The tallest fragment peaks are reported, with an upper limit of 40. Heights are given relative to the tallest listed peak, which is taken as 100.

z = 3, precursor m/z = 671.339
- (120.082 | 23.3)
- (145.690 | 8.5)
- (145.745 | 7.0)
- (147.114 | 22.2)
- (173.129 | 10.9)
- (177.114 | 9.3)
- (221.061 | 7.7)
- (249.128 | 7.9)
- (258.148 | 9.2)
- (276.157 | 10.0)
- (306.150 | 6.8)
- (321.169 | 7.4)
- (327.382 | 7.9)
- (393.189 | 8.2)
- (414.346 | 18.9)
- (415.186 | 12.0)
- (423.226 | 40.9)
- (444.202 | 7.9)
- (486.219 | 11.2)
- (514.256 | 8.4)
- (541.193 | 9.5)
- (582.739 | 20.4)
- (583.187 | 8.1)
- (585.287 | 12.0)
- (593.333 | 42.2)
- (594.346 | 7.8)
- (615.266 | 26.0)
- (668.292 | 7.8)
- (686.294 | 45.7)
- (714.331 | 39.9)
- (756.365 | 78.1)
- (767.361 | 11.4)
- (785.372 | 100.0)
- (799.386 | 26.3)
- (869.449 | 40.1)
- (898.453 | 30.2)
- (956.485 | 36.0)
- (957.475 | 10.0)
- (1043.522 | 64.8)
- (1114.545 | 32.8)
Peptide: VPSTEAEALASSLM[+31.9898]GLFEK (confidence 90%)
Calculated monoisotopic mass: 2010.9820 Da
Matched intensity: 72%
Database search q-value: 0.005
Protein: Rab GDP dissociation inhibitor beta (GDI2, P50395)
Species: Homo sapiens
Residues the ladder does not order: V1-E5, G15-L16
Ion assignments:
- 120.082: imm. F
- 147.114: y1
- 221.061: internal M[+31.9898]G
- 258.148: y2-H2O
- 276.157: y2
- 415.186: internal PSTE
- 423.226: y3
- 514.256: b5
- 585.287: b6
- 593.333: y5
- 615.266: internal PSTEAE
- 714.331: b7
- 756.365: y6
- 767.361: b8-H2O
- 785.372: b8
- 869.449: y7
- 898.453: b9
- 956.485: y8
- 1043.522: y9
- 1114.545: y10

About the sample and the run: Origin (species): Homo sapiens. Enzyme used for proteolysis: trypsin. Spectra from Q Exactive HF, fragmentation method HCD.